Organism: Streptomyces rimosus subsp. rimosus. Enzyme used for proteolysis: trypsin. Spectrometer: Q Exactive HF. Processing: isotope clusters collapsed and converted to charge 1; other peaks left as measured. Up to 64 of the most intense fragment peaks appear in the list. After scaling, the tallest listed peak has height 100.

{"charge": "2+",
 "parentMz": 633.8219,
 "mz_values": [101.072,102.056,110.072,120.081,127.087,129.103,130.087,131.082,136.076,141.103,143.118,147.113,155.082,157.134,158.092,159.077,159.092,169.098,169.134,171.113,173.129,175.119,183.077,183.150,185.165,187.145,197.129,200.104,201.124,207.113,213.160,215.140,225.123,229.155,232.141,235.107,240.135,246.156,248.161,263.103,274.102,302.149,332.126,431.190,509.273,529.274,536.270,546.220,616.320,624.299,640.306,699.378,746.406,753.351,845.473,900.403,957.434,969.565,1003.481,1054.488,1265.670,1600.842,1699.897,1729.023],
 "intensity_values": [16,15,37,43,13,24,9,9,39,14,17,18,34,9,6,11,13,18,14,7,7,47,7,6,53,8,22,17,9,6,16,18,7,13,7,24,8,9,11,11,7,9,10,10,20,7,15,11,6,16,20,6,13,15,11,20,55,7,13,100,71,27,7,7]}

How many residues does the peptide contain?
11 residues long.

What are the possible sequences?
VIPGFEDFNTK
P(correct): 0.99

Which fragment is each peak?
102.06: immonium E, 120.08: immonium F, 129.10: y1-18, 130.09: y1-17, 147.11: y1, 185.17: a2, 213.16: b2, 248.16: y2, 302.15: int(PGF), 509.27: y4, 546.22: int(PGFED), 624.30: y5, 753.35: y6, 957.43: y8, 1054.49: y9

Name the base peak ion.
m/z 1054.488 corresponds to y9, i.e. the last 9 residues (PGFEDFNTK), charge 1+.

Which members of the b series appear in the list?
b2.